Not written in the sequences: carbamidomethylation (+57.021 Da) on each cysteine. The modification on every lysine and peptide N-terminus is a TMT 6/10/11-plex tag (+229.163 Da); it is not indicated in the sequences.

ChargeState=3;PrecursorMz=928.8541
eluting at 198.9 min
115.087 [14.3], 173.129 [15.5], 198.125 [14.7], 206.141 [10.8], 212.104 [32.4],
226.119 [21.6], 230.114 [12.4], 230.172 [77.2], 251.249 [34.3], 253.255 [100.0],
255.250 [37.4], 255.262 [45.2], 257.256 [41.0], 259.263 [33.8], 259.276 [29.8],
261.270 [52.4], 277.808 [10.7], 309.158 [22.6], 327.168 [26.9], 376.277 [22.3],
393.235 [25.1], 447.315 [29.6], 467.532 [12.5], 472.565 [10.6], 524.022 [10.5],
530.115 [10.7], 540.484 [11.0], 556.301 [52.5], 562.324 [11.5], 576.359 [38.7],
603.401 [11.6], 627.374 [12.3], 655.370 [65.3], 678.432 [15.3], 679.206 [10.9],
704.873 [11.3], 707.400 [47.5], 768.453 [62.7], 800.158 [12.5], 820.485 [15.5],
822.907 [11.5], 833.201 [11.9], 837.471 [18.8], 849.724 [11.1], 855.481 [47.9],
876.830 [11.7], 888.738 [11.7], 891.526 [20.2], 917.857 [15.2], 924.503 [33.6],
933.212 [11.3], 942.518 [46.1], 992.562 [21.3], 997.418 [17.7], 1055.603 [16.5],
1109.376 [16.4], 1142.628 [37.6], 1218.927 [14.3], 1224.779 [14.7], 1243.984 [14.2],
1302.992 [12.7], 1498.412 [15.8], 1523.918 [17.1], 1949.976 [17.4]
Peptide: YYVLSSLSPNPQTLTALMEAK
Conf.: 0.99
Formula: C121[13C]8H208N26[15N]2O37S; Calculated monoisotopic mass: 2783.5185 Da; Share of listed intensity explained: 46%; Bonds covered: 15 of 20; Protein match: Microtubule-associated protein 1 (MGAL_10B001951, A0A8B6FCP0); Species: Mytilus galloprovincialis; Residues whose order the peaks leave open: P9-L14
Ion assignments: 376.277 is y1 +K, 447.315 is y2 +A, 576.359 is y3 +E, 707.400 is y4 +M, 820.485 is y5 +L, 891.526 is y6 +A, 992.562 is y7 +T, 393.235 is b1 +Y, 556.301 is b2 +Y, 655.370 is b3 +V, 768.453 is b4 +L, 855.481 is b5 +S, 942.518 is b6 +S, 1055.603 is b7 +L, 1142.628 is b8 +S, 837.471 is b5-H2O, 924.503 is b6-H2O, 627.374 is a3, 309.158 is int. PNP, 327.168 is int. PQT, 230.172 is intact tag

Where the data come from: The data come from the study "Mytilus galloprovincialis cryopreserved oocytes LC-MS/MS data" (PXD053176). This sample is of Mytilus galloprovincialis origin. Sample conditions: material: oocytes; multiplexed conditions: seawater control, DMSO 1.5 M, ethylene glycol 1.5 M, each cryoprotectant with flash freezing or monitored slow freezing; fraction: 8. The digesting enzyme was trypsin. MS used: LTQ Orbitrap Elite.